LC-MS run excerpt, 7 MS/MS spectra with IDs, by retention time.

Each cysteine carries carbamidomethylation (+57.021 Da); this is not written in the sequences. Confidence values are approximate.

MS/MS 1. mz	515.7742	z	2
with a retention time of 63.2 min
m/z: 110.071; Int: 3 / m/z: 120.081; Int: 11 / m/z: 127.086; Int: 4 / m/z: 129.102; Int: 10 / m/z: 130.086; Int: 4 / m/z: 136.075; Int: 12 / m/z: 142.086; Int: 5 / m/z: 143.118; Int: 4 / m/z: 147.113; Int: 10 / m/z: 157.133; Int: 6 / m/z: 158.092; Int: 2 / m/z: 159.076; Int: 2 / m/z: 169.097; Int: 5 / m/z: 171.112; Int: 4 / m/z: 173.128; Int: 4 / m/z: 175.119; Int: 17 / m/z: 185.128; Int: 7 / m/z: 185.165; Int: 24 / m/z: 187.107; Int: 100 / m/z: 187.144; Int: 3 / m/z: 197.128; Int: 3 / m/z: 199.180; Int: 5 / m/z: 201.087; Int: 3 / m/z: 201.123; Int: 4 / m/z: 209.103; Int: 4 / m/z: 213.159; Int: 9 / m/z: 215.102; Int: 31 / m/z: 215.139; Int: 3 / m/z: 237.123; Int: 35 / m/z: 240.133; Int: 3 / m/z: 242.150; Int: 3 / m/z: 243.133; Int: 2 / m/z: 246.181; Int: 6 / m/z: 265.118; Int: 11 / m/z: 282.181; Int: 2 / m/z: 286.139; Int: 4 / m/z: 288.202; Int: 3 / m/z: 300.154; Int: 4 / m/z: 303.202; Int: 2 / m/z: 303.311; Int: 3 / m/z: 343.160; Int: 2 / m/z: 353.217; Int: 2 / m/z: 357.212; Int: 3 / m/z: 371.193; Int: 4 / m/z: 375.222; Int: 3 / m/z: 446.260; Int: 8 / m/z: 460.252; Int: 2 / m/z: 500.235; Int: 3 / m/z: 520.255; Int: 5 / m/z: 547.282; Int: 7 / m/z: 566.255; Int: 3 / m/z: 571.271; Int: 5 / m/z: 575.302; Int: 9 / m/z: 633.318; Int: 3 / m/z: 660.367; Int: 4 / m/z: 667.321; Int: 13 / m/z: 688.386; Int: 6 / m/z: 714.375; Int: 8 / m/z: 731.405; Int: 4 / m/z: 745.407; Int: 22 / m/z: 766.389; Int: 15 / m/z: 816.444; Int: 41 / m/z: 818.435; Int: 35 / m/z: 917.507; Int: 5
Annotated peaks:
y1: 147.113
y2: 246.181
y3: 375.222
y4: 446.260
y5: 575.302
y6: 688.386
y7: 745.407
y8: 816.444
b2: 215.102
b3: 286.139
b4: 343.160
y1-H2O: 129.102
y1-NH3: 130.086
y3-H2O: 357.212
a2: 187.107
internal VA-CO: 143.118
internal VA: 171.112
internal EA: 201.087
internal LE-CO: 215.139
internal AGL: 242.150
internal LE: 243.133
internal GLE: 300.154
internal AGLE: 371.193
Potential peptides:
* DVAGLEAEVK	99%

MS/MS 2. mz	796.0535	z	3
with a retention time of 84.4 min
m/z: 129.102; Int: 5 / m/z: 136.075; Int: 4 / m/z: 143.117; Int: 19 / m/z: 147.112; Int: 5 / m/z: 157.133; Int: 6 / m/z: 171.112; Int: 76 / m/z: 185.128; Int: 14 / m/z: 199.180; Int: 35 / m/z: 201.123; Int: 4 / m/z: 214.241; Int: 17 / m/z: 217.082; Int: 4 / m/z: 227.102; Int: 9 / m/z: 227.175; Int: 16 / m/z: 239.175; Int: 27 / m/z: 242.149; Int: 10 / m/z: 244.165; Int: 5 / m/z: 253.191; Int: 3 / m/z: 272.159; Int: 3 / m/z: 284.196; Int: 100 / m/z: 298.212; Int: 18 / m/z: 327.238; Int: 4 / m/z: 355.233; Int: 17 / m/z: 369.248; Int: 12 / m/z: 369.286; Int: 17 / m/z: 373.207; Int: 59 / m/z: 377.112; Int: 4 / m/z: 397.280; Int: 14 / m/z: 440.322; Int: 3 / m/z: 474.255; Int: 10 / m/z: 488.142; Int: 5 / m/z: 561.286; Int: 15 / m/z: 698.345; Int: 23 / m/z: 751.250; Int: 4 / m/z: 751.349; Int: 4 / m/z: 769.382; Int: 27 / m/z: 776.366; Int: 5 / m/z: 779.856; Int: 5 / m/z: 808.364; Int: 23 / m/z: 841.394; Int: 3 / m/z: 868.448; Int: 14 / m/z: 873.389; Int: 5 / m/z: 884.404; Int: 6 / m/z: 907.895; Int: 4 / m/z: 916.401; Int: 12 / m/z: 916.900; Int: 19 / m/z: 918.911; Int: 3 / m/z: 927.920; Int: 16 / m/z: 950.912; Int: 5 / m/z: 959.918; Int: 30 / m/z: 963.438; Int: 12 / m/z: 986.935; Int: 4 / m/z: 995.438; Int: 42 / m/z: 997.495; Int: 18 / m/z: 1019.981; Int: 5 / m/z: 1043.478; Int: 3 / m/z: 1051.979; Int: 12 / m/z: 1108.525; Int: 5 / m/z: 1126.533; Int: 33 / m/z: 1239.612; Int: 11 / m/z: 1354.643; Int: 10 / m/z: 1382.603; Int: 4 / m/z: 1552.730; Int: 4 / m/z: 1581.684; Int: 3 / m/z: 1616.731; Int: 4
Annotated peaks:
y1: 147.112
y3: 373.207
y4: 474.255
y5: 561.286
y6: 698.345
y7: 769.382
y8: 868.448
y9: 997.495
y10: 1126.533
y11: 1239.612
y12: 1354.643
y13++: 751.349
y14++: 779.856
y15++: 808.364
y17++: 916.401
y18++: 959.918
y19++: 995.438
y20++: 1051.979
y21++: 1108.525
b2: 171.112
b3: 284.196
b4: 397.280
y1-H2O: 129.102
y15-CH4SO++: 776.366
y17-CH4SO++: 884.404
y17-NH3++: 907.895
y18-CH4SO++: 927.920
y18-H2O++: 950.912
y19-CH4SO++: 963.438
y20-CH4SO++: 1019.981
a2: 143.117
a4: 369.286
internal AL-CO: 157.133
internal AL: 185.128
internal LI-CO: 199.180
internal SE: 217.082
internal PE: 227.102
internal LI: 227.175
internal IAS: 272.159
internal ALI: 298.212
internal ALIA: 369.248
internal GGM[Oxidation]D: 377.112
y17++ iso1: 916.900
Potential peptides:
* VALIASSEGGM[Oxidation]DIEEVAHSTPEK	99%

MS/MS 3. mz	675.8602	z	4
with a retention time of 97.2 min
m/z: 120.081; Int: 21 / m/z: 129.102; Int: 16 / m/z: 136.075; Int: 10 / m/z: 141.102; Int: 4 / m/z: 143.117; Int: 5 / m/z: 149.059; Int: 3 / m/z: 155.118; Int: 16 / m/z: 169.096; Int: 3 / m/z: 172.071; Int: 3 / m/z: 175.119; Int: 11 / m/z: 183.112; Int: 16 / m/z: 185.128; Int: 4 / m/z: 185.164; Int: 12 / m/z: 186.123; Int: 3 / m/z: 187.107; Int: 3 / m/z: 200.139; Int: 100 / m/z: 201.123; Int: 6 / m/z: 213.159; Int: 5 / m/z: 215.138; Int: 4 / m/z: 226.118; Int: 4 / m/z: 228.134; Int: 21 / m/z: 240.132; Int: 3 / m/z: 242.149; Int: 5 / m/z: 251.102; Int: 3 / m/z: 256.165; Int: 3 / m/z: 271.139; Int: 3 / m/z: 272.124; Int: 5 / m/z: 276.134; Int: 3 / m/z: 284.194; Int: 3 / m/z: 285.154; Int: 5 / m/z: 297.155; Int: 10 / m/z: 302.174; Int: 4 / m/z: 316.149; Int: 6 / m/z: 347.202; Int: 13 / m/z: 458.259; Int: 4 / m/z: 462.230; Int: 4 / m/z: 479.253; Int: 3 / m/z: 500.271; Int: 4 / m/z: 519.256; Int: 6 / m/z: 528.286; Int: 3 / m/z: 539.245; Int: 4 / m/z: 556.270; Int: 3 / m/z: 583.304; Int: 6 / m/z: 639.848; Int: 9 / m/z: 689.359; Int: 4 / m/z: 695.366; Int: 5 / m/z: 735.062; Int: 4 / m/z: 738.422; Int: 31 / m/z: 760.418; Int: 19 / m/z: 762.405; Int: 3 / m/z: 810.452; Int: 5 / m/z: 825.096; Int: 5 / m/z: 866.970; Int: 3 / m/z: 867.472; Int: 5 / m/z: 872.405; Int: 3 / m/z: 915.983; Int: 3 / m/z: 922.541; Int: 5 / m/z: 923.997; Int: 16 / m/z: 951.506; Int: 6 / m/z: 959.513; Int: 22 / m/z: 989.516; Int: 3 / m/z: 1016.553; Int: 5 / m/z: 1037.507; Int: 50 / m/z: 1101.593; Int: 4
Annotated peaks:
y1: 175.119
y3: 347.202
y4: 462.230
y7: 689.359
y10: 1037.507
y10++: 519.256
y11++: 583.304
y12++: 639.848
y14++: 760.418
y16++: 866.970
y17++: 923.997
y18++: 959.513
y21++: 1101.593
y24+++: 825.096
b2: 228.134
b3: 285.154
b6: 556.270
y13-NH3++: 695.366
b6-NH3: 539.245
a2: 200.139
internal GN: 172.071
internal LA: 185.128
internal VL-CO: 185.164
internal VL: 213.159
internal LQ: 242.149
internal VGN: 271.139
internal GDV: 272.124
internal VDT: 316.149
y16++ iso1: 867.472
Potential peptides:
* NIGDVGNLANNVLQLKPHNAGVDTAR	99%

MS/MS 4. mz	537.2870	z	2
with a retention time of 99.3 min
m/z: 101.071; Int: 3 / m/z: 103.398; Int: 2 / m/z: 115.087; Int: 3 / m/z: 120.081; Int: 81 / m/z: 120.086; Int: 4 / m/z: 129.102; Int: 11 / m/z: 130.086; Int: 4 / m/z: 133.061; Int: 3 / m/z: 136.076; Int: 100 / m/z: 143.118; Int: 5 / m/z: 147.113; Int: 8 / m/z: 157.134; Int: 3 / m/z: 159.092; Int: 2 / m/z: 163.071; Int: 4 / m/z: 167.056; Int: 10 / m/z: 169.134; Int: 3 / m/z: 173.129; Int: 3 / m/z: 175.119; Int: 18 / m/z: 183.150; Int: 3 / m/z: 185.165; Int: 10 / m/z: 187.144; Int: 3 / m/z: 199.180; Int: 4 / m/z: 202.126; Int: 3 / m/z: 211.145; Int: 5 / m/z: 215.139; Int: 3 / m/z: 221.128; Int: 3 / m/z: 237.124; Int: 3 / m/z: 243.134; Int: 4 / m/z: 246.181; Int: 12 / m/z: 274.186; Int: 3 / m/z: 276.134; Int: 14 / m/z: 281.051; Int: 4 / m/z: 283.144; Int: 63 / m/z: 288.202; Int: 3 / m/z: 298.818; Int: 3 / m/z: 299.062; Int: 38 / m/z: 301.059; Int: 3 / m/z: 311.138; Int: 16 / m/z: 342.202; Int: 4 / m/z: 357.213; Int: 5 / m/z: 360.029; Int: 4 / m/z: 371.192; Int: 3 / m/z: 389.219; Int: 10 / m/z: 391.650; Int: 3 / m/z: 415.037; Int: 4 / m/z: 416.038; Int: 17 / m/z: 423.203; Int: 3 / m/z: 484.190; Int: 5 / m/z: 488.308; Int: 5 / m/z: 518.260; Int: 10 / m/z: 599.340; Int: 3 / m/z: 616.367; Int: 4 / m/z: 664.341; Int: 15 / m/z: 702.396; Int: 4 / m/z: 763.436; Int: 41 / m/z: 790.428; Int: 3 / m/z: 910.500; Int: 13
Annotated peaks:
y1: 147.113
y2: 246.181
y4: 488.308
y5: 616.367
y6: 763.436
y7: 910.500
b2: 311.138
y1-H2O: 129.102
y1-NH3: 130.086
y3-H2O: 357.213
y5-NH3: 599.340
a2: 283.144
internal LE-CO: 215.139
internal LE: 243.134
internal FQ: 276.134
internal LEV: 342.202
internal QLE: 371.192
internal FQL: 389.219
internal FFQ: 423.203
internal FQLE: 518.260
imm. Q: 101.071
imm. F: 120.081
imm. Y: 136.076
Potential peptides:
* YFFQLEVK	99%

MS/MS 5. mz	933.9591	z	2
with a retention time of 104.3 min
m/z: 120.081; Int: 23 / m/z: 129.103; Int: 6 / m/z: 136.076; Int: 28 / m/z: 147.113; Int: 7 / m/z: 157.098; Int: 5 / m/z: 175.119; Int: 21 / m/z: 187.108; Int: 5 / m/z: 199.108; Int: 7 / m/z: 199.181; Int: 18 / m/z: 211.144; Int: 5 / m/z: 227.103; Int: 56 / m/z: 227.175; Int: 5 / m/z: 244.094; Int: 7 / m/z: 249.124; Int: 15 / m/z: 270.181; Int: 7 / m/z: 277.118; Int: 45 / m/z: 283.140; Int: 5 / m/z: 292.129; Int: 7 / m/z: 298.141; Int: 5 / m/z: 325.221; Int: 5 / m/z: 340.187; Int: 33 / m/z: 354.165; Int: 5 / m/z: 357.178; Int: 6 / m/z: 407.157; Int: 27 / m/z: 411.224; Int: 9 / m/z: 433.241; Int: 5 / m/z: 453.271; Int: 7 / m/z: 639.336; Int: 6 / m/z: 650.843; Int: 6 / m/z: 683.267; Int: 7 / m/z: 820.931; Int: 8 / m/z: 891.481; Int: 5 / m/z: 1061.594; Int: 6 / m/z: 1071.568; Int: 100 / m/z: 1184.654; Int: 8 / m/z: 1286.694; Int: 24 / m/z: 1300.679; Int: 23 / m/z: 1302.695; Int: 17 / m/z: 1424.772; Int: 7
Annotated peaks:
y1: 147.113
y4: 433.241
y10: 1071.568
y11: 1184.654
b2: 277.118
b5: 683.267
y1-H2O: 129.103
a2: 249.124
internal IP: 211.144
internal QD: 244.094
internal YQ: 292.129
internal PAE: 298.141
internal QDI: 357.178
internal YQD: 407.157
internal IPAE: 411.224
internal PAELVE: 639.336
imm. F: 120.081
imm. Y: 136.076
Potential peptides:
* FEYQDIPAELVETANK	90%

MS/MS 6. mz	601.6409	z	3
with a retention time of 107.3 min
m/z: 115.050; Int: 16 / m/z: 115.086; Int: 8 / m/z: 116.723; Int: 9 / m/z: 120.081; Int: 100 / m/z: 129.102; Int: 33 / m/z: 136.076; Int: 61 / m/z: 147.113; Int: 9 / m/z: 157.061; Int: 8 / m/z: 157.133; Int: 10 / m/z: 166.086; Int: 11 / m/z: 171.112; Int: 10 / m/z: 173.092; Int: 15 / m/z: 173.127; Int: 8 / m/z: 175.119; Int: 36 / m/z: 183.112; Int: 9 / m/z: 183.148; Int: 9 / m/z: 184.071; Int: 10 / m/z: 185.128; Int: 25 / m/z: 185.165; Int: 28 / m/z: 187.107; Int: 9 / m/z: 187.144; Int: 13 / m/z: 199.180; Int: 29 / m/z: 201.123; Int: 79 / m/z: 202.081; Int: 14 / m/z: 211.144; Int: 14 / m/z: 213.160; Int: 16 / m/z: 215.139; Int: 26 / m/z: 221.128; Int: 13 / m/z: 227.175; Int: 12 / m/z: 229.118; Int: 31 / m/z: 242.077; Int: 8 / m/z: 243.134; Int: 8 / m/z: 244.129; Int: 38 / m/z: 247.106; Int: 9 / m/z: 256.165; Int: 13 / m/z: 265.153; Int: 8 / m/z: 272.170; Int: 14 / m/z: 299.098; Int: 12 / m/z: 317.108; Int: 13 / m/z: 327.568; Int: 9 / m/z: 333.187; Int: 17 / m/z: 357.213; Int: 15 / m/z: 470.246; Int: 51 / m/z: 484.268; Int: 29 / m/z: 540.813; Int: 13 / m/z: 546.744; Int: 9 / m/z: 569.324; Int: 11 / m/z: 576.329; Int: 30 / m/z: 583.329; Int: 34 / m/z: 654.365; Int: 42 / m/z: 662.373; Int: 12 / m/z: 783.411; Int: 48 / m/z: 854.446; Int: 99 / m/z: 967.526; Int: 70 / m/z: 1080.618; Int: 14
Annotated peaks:
y1: 175.119
y3: 333.187
y4: 470.246
y5: 583.329
y6: 654.365
y7: 783.411
y8: 854.446
y9: 967.526
y9++: 484.268
y10: 1080.618
y10++: 540.813
y11++: 576.329
y13++: 662.373
b2: 115.050
b3: 202.081
b4: 317.108
b3-H2O: 184.071
b4-H2O: 299.098
internal AL-CO: 157.133
internal TA: 173.092
internal AL: 185.128
internal LL-CO: 199.180
internal LL: 227.175
internal TAA: 244.129
internal AAL: 256.165
internal TAAL: 357.213
imm. Y: 136.076
Potential peptides:
* GGSDYTAALLAEALHASR	99%

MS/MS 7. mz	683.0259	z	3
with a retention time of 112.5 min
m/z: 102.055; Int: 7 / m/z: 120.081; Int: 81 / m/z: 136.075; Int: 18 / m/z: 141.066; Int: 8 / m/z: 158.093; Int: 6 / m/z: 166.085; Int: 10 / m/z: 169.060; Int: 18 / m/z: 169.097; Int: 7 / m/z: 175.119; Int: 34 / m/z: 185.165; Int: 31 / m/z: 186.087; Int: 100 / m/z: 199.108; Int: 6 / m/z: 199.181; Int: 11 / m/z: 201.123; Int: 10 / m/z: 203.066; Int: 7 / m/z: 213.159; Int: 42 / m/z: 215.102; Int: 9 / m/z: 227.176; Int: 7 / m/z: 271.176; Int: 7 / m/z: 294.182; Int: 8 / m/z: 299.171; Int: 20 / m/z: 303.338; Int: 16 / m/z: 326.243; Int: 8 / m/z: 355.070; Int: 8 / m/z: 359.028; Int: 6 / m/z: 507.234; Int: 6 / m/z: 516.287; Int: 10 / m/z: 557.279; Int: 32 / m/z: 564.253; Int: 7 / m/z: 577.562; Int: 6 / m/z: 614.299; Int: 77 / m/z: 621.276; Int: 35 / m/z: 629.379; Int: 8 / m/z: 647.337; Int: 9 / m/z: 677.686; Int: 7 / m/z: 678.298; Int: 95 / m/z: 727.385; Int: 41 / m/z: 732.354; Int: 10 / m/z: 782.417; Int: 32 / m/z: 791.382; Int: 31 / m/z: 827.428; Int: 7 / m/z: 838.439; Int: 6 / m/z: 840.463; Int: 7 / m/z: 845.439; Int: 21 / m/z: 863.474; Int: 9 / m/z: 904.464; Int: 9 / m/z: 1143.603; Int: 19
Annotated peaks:
y1: 175.119
y5: 507.234
y6: 564.253
y7: 621.276
y8: 678.298
y9: 791.382
y10: 904.464
b2: 186.087
b3: 299.171
b11: 1143.603
y7-CH4SO: 557.279
y8-CH4SO: 614.299
y9-CH4SO: 727.385
y10-CH4SO: 840.463
b2-NH3: 169.060
b8-NH3: 827.428
a2: 158.093
a3: 271.176
internal PT: 199.108
internal II-CO: 199.181
internal IS: 201.123
internal II: 227.176
imm. F: 120.081
Potential peptides:
* ANIPTISFDAIIIGGGGAGM[Oxidation]R	90%

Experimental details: Protease used: trypsin. Acquisition was done on Q Exactive HF.